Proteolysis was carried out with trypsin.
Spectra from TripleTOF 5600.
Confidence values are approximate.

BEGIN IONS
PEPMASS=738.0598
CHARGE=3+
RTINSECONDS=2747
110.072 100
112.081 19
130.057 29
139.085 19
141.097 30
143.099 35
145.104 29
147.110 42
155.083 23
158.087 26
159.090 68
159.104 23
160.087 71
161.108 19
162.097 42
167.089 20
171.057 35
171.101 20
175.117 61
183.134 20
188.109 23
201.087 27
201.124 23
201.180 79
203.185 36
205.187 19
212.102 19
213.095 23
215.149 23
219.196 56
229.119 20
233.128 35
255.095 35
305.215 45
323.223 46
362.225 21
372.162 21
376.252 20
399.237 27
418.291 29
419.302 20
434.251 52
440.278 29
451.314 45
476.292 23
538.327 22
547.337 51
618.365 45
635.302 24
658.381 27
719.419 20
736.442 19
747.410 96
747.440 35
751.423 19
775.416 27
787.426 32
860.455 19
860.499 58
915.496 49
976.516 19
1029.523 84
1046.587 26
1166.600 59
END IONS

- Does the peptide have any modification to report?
  Yes: an iTRAQ 8-plex tag on the N-terminus.

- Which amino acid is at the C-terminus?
  R (arginine).

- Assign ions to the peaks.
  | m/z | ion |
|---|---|
| 175.117 | y1 |
| 658.381 | y5 |
| 787.426 | y6 |
| 915.496 | y7 |
| 1029.523 | y8 |
| 1166.600 | y9 |
| 434.251 | b1 |
| 547.337 | b2 |
| 618.365 | b3 |
| 747.410 | b4 |
| 860.499 | b5 |
| 1046.587 | b6 |
| 399.237 | y3-NH3 |
| 719.419 | a4 |
| 110.072 | Imm-H |
| 159.090 | Imm-W |

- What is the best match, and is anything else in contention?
  [+304.2054]-ELAELWHNQEELLQR, very strong, 99%

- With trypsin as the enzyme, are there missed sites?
  The peptide contains none.